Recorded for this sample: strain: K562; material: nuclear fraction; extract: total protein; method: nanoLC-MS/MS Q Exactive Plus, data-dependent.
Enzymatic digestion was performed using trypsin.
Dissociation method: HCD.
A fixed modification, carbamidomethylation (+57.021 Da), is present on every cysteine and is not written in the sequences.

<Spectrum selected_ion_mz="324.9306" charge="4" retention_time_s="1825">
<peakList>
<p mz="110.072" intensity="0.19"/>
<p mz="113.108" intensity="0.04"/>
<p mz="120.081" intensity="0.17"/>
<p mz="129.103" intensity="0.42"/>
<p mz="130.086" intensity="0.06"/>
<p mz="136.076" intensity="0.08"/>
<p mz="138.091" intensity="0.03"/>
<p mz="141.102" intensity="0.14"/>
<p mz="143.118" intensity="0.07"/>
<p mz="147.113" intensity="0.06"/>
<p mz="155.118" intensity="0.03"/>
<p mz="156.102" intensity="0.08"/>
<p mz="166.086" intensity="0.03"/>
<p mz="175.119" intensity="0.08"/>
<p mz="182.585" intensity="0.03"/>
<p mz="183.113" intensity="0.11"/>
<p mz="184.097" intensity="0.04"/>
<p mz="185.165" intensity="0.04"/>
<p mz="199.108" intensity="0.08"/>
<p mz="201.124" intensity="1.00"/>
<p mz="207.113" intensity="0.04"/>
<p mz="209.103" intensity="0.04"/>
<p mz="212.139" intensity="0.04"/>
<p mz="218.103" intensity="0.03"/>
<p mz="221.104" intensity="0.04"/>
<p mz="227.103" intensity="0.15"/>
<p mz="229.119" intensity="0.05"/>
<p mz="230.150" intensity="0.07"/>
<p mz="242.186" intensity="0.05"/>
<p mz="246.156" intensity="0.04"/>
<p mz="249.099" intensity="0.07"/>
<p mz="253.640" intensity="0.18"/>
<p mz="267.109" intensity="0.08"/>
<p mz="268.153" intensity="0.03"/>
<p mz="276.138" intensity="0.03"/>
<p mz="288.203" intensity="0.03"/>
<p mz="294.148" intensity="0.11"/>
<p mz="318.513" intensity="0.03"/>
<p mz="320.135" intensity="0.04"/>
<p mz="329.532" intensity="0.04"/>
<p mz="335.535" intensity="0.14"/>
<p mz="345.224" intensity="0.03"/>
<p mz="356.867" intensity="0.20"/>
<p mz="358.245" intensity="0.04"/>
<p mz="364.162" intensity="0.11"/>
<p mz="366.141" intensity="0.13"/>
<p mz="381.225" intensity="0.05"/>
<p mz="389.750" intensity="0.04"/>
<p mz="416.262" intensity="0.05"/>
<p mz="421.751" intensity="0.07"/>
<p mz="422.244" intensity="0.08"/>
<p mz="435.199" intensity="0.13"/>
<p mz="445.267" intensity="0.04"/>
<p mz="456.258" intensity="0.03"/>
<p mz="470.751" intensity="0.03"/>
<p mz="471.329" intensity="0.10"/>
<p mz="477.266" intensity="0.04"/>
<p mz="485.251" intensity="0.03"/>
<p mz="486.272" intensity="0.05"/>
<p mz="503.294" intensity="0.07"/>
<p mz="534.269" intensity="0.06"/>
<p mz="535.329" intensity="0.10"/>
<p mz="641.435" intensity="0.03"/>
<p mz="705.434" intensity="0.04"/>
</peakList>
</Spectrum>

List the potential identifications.
DLPEHAVLKM[Oxidation]K
Certainty: 99%

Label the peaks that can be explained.
imm(H): 110.072
y1-H2O: 129.103
y1-NH3: 130.086
y1: 147.113
a2: 201.124
y5 3+: 212.139
b2: 229.119
y2-CH4SO: 230.150
y2-H2O: 276.138
y2: 294.148
y9 3+: 356.867
y3-CH4SO: 358.245
PEH internal: 364.162
y7-CH4SO 2+: 389.750
y7 2+: 421.751
y3: 422.244
PEHA internal: 435.199
y4-CH4SO: 471.329
y8-H2O 2+: 477.266
y8 2+: 486.272
PEHAV internal: 534.269
y4: 535.329
y6-CH4SO: 641.435
y6: 705.434